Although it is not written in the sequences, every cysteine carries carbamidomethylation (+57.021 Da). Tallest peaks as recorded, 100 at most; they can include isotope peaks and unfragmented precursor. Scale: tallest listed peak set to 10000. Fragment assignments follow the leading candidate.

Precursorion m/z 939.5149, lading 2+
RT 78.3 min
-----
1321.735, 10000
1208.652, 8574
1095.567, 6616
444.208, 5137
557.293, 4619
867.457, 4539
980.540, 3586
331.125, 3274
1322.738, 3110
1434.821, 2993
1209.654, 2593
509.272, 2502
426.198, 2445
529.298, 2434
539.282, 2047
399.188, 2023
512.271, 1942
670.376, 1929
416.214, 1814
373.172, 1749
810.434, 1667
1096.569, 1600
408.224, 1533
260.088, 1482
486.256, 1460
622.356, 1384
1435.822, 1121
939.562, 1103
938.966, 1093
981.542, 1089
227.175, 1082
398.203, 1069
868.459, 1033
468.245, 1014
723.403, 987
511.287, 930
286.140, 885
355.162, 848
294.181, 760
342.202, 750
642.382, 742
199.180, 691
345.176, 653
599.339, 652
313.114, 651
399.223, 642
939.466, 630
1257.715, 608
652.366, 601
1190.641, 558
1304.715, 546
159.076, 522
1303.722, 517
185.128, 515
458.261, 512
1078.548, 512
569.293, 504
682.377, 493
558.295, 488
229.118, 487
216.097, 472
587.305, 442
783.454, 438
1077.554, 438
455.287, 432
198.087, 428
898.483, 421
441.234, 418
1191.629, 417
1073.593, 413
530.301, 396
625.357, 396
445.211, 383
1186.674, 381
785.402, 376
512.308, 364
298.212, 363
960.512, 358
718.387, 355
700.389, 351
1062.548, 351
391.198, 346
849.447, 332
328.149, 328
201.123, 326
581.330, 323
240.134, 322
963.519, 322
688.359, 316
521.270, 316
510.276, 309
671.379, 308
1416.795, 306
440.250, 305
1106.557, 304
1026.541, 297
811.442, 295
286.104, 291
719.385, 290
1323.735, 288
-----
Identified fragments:
| m/z | ion |
|---|---|
| 294.181 | y2 |
| 408.224 | y3 |
| 509.272 | y4 |
| 622.356 | y5 |
| 723.403 | y6 |
| 810.434 | y7 |
| 867.457 | y8 |
| 980.540 | y9 |
| 1095.567 | y10 |
| 1208.652 | y11 |
| 1321.735 | y12 |
| 1434.821 | y13 |
| 159.076 | b2 |
| 216.097 | b3 |
| 331.125 | b4 |
| 444.208 | b5 |
| 557.293 | b6 |
| 670.376 | b7 |
| 783.454 | b8 |
| 898.483 | b9 |
| 391.198 | y3-NH3 |
| 849.447 | y8-H2O |
| 963.519 | y9-NH3 |
| 1077.554 | y10-H2O |
| 1078.548 | y10-NH3 |
| 1190.641 | y11-H2O |
| 1191.629 | y11-NH3 |
| 1303.722 | y12-H2O |
| 1304.715 | y12-NH3 |
| 198.087 | b3-H2O |
| 313.114 | b4-H2O |
| 426.198 | b5-H2O |
| 539.282 | b6-H2O |
| 652.366 | b7-H2O |
| 416.214 | a5 |
| 529.298 | a6 |
| 642.382 | a7 |
| 199.180 | internal LI-CO |
| 201.123 | internal DL-CO |
| 227.175 | internal LI |
| 229.118 | internal DL |
| 260.088 | internal SGD |
| 286.140 | internal GDL |
| 342.202 | internal DLI |
| 373.172 | internal SGDL |
| 399.223 | internal GDLI |
| 455.287 | internal DLII |
| 445.211 | b5 13C |
| 510.276 | y4 13C |
| 530.301 | a6 13C |
| 558.295 | b6 13C |
| 671.379 | b7 13C |
| 811.442 | y7 13C |
| 868.459 | y8 13C |
| 981.542 | y9 13C |
| 1096.569 | y10 13C |
| 1209.654 | y11 13C |
| 1322.738 | y12 13C |
| 1323.735 | y12 13C2 |
| 1435.822 | y13 13C |
Proposed peptide: ASGDLIIIDLGSTLTNFK
Certainty: 99%
PTMs: none; Molecular formula: C84H140N20O28; Calculated monoisotopic mass: 1877.0146 Da; Precursor error: +0.3 ppm; Bonds covered: 15 of 17; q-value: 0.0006; Specificity: one end was not made by the enzyme; Order not shown by the fragments: A1-S2, F17-K18

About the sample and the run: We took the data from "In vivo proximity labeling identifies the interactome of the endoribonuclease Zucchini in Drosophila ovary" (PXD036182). This one is from Drosophila melanogaster. Conditions of this sample: material: ovary; genotype: transgenic Zucchini-TurboID; treatment: bait: Zucchini-TurboID; extract: streptavidin-enriched biotinylated peptides. enzyme=trypsin. These are HCD spectra acquired on Orbitrap Eclipse.